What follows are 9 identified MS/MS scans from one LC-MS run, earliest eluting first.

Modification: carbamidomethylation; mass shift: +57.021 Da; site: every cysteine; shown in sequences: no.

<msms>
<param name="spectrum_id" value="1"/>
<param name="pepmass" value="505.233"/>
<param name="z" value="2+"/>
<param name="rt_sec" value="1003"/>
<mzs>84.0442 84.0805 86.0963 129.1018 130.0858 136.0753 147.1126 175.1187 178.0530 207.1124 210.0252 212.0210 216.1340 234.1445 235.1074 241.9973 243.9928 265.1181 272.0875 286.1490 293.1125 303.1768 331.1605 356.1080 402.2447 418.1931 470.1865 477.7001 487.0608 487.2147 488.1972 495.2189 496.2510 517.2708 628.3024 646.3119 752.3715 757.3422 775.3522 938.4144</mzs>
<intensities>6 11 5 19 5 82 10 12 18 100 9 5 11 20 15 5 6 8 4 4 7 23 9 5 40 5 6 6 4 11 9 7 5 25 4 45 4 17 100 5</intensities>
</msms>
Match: AYEEDVGAR (0.99)
Peak annotations: y1 = 175.1187, y3 = 303.1768, y4 = 402.2447, y5 = 517.2708, y6 = 646.3119, y7 = 775.3522, y8 = 938.4144, b2 = 235.1074, y3-NH3 = 286.1490, y6-H2O = 628.3024, y7-H2O = 757.3422, a2 = 207.1124, int(YE-CO) = 265.1181, int(YE) = 293.1125, immonium E-H2O = 84.0442, immonium Y = 136.0753

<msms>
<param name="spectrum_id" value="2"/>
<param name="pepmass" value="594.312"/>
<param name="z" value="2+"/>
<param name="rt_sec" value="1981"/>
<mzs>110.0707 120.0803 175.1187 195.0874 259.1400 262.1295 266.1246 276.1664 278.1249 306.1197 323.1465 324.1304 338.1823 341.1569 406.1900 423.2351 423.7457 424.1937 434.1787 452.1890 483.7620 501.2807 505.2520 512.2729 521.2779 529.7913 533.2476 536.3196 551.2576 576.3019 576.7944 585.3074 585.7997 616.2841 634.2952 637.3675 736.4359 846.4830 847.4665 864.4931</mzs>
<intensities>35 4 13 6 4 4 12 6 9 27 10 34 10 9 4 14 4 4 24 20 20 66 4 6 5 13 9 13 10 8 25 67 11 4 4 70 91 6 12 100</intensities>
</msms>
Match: EGHQVTLFTR (0.99)
Peak annotations: y1 = 175.1187, y2 = 276.1664, y3 = 423.2351, y4 = 536.3196, y5 = 637.3675, y6 = 736.4359, y7 = 864.4931, y8^2+ = 501.2807, y9^2+ = 529.7913, b3 = 324.1304, b4 = 452.1890, b5 = 551.2576, y2-NH3 = 259.1400, y7-H2O = 846.4830, y7-NH3 = 847.4665, y7-H2O^2+ = 423.7457, y9-NH3^2+ = 521.2779, b3-H2O = 306.1197, b4-H2O = 434.1787, b5-H2O = 533.2476, b6-H2O = 634.2952, a4 = 424.1937, prec-H2O^2+ = 585.3074, prec-NH3^2+ = 585.7997, int(GH) = 195.0874, int(HQ) = 266.1246, int(GHQ) = 323.1465, immonium H = 110.0707, immonium F = 120.0803

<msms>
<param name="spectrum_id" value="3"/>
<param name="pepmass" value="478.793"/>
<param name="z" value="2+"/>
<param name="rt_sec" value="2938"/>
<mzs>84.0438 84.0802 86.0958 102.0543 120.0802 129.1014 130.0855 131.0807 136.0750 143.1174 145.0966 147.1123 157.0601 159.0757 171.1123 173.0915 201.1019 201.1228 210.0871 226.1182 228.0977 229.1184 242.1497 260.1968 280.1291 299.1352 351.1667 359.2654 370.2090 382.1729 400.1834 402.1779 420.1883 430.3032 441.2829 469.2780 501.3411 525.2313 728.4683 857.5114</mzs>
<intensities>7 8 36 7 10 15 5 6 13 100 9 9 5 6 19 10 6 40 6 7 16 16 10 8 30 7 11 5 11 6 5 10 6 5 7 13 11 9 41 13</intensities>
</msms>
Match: VEGGIAAVIK (0.99)
Peak annotations: y1 = 147.1123, y2 = 260.1968, y3 = 359.2654, y4 = 430.3032, y5 = 501.3411, y8 = 728.4683, y9 = 857.5114, b2 = 229.1184, y1-H2O = 129.1014, y1-NH3 = 130.0855, a2 = 201.1228, int(GIA) = 242.1497, immonium E-H2O = 84.0438, immonium K-NH3 = 84.0802, immonium L/I = 86.0958, immonium E = 102.0543

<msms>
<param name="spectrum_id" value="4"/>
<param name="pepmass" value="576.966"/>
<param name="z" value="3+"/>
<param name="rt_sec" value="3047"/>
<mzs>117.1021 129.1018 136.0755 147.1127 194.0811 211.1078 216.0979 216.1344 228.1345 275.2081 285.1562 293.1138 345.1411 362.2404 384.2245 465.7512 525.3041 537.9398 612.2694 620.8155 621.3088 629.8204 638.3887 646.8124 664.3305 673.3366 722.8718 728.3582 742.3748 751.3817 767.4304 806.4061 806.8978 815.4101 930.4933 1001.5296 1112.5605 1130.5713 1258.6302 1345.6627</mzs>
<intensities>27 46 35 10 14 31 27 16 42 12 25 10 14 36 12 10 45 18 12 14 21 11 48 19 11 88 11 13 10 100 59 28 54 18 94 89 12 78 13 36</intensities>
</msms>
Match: VQGVSQEAYELYSKK (0.99)
Peak annotations: y1 = 147.1127, y2 = 275.2081, y3 = 362.2404, y4 = 525.3041, y5 = 638.3887, y6 = 767.4304, y7 = 930.4933, y7^2+ = 465.7512, y8 = 1001.5296, y9 = 1130.5713, y10 = 1258.6302, y10^2+ = 629.8204, y11 = 1345.6627, y11^2+ = 673.3366, y12^2+ = 722.8718, y13^2+ = 751.3817, y14^2+ = 815.4101, b2 = 228.1345, b3 = 285.1562, b4 = 384.2245, b7 = 728.3582, y1-H2O = 129.1018, y9-H2O = 1112.5605, y10-H2O^2+ = 620.8155, y10-NH3^2+ = 621.3088, y11-H2O^2+ = 664.3305, y13-H2O^2+ = 742.3748, y14-H2O^2+ = 806.4061, y14-NH3^2+ = 806.8978, b2-NH3 = 211.1078, int(SQ) = 216.0979, int(SK) = 216.1344, int(YE) = 293.1138, int(SQE) = 345.1411, immonium Y = 136.0755

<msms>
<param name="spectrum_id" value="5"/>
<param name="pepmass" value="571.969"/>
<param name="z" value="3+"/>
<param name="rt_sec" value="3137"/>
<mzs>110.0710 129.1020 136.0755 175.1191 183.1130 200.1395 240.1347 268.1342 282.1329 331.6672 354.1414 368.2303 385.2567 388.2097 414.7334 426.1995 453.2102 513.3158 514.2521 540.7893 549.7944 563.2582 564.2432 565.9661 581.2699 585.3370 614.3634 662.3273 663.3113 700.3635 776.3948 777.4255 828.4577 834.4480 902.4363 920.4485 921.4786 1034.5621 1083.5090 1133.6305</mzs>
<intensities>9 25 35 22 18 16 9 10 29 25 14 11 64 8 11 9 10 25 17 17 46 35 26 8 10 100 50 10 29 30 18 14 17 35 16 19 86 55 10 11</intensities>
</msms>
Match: QVSEHVLSGYTQPLR (0.99)
Peak annotations: y1 = 175.1191, y3 = 385.2567, y4 = 513.3158, y5 = 614.3634, y6 = 777.4255, y7 = 834.4480, y8 = 921.4786, y9 = 1034.5621, y10 = 1133.6305, y12^2+ = 700.3635, b5 = 581.2699, y3-NH3 = 368.2303, b4-H2O = 426.1995, b5-H2O = 563.2582, b5-NH3 = 564.2432, b5-H2O^2+ = 282.1329, b6-H2O = 662.3273, b6-NH3 = 663.3113, b6-H2O^2+ = 331.6672, b7-NH3 = 776.3948, b7-H2O^2+ = 388.2097, b9-NH3 = 920.4485, b10-NH3 = 1083.5090, a2 = 200.1395, prec-H2O^3+ = 565.9661, int(SEH) = 354.1414, int(VSEH) = 453.2102, immonium H = 110.0710, immonium Y = 136.0755

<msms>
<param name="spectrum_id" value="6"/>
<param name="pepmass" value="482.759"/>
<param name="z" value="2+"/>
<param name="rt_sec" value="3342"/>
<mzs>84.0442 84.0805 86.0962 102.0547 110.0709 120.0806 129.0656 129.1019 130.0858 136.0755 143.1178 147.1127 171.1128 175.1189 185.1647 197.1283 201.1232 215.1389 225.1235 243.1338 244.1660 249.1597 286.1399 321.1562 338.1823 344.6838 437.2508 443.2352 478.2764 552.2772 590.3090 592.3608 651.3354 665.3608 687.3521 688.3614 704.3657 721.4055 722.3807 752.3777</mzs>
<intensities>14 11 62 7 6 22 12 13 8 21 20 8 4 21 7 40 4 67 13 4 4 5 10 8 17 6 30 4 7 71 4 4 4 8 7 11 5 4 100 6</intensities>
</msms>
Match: EIGLDVYR (0.99)
Peak annotations: y1 = 175.1189, y2 = 338.1823, y3 = 437.2508, y4 = 552.2772, y5 = 665.3608, y6 = 722.3807, b2 = 243.1338, y2-NH3 = 321.1562, y6-H2O = 704.3657, b2-H2O = 225.1235, a1 = 102.0547, a2 = 215.1389, int(IG-CO) = 143.1178, int(IG) = 171.1128, int(GLD) = 286.1399, immonium E-H2O = 84.0442, immonium L/I = 86.0962, immonium Y = 136.0755

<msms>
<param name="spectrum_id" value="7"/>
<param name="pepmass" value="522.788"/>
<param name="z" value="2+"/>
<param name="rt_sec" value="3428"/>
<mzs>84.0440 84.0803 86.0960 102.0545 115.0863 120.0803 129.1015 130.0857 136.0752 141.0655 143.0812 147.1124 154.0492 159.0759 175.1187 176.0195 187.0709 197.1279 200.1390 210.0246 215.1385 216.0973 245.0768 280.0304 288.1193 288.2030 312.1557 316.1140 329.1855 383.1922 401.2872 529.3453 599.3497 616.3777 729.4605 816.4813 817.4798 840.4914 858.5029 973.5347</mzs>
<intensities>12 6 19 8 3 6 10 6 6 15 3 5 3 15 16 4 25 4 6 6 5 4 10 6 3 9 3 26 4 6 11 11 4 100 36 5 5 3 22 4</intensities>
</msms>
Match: ADEISQIIR (0.99)
Peak annotations: y1 = 175.1187, y2 = 288.2030, y3 = 401.2872, y4 = 529.3453, y5 = 616.3777, y6 = 729.4605, y7 = 858.5029, y8 = 973.5347, b2 = 187.0709, b3 = 316.1140, y5-NH3 = 599.3497, y7-H2O = 840.4914, a2 = 159.0759, a3 = 288.1193, int(SQ) = 216.0973, int(DE) = 245.0768, immonium E-H2O = 84.0440, immonium L/I = 86.0960, immonium E = 102.0545

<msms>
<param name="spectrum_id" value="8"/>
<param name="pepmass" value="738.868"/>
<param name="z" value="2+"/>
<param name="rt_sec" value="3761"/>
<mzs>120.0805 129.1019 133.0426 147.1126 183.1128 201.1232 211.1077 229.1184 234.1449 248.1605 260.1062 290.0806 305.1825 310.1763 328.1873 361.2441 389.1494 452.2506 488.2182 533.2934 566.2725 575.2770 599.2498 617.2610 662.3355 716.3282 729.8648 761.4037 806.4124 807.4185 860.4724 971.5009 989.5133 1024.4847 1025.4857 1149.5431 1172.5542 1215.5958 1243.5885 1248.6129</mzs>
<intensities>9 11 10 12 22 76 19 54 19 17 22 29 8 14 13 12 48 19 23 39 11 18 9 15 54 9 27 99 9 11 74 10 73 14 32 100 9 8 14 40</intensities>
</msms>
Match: EVVCEVVEGDITK (0.99)
Peak annotations: y1 = 147.1126, y2 = 248.1605, y3 = 361.2441, y5 = 533.2934, y6 = 662.3355, y7 = 761.4037, y8 = 860.4724, y9 = 989.5133, y10 = 1149.5431, y10^2+ = 575.2770, y11 = 1248.6129, b2 = 229.1184, b3 = 328.1873, b4 = 488.2182, b5 = 617.2610, b6 = 716.3282, y1-H2O = 129.1019, y9-H2O = 971.5009, y10-H2O^2+ = 566.2725, b2-H2O = 211.1077, b3-H2O = 310.1763, b5-H2O = 599.2498, a2 = 201.1232, prec-H2O^2+ = 729.8648, int(VC) = 260.1062, int(CE) = 290.0806, int(VCE) = 389.1494, immonium C(cam) = 133.0426

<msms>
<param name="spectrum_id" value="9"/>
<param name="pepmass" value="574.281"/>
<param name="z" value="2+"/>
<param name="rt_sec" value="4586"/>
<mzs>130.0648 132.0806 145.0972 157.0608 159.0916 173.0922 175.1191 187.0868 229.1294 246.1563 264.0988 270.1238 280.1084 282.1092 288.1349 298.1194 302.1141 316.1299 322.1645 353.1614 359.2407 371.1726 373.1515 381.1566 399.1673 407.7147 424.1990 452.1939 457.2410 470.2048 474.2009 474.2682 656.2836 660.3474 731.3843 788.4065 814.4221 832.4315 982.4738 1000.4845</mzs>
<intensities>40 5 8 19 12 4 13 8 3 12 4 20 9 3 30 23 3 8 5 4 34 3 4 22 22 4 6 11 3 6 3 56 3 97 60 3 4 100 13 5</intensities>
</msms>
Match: EWTAWDIAR (0.99)
Peak annotations: y1 = 175.1191, y2 = 246.1563, y3 = 359.2407, y4 = 474.2682, y5 = 660.3474, y6 = 731.3843, y7 = 832.4315, b2 = 316.1299, y2-NH3 = 229.1294, y4-NH3 = 457.2410, y5-NH3^2+ = 322.1645, y7-H2O = 814.4221, y7-H2O^2+ = 407.7147, b2-H2O = 298.1194, b3-H2O = 399.1673, b4-H2O = 470.2048, b5-H2O = 656.2836, a2 = 288.1349, int(TA-CO) = 145.0972, int(TA) = 173.0922, int(WD) = 302.1141, int(AWD) = 373.1515, int(TAWD) = 474.2009, immonium W = 159.0916

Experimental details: Sample origin: Lathyrus oleraceus. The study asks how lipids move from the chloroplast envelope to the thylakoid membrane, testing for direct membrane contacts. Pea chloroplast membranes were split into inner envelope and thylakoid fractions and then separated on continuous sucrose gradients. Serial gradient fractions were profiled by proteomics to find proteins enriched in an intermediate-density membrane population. Experimental condition: material: chloroplast membrane fraction; extract: sucrose gradient membrane fraction, in-gel tryptic digest. Enzyme used for proteolysis: trypsin. The experiment used Orbitrap Eclipse as its mass spectrometer.